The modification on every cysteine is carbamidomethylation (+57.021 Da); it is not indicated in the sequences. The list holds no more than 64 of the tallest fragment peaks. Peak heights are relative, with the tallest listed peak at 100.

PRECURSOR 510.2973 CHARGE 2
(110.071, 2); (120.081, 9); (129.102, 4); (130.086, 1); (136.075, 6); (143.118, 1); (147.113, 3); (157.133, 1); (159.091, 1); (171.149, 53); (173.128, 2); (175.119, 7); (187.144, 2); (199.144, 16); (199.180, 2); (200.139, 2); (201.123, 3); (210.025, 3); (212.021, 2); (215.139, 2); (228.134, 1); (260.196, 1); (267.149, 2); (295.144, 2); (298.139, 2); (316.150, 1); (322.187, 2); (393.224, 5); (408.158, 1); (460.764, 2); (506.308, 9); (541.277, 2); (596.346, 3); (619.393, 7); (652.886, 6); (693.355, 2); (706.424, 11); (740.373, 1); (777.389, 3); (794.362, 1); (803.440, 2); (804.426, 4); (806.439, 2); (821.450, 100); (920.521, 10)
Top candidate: VVN[Deamidated]SILAFR (prob. 99%)
PTMs: deamidation on N3
Molecular formula: C47H78N12O13
Error: -1.1 ppm
Explained intensity: 81%
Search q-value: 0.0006
Protein match: Aminoacylase-1 (ACY1, Q03154)
Protein positions: 222-230
Observed mass: 1018.580 Da
Fragment ions: 120.081 -> imm(F), 171.149 -> a2, 173.128 -> internal-SI-28, 175.119 -> y1, 199.144 -> b2, 201.123 -> internal-SI, 298.139 -> internal-N[Deamidated]SI-18, 316.150 -> internal-N[Deamidated]SI, 322.187 -> y2, 393.224 -> y3, 460.764 -> y8^2, 506.308 -> y4, 619.393 -> y5, 706.424 -> y6, 803.440 -> y7-18, 804.426 -> y7-17, 821.450 -> y7, 920.521 -> y8

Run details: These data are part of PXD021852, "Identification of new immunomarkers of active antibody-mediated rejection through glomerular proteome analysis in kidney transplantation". This sample is of Homo sapiens origin. Sample details: material: laser-microdissected glomeruli from FFPE kidney allograft biopsy. enzyme=trypsin. Mass spectrometer used: Orbitrap Fusion Lumos.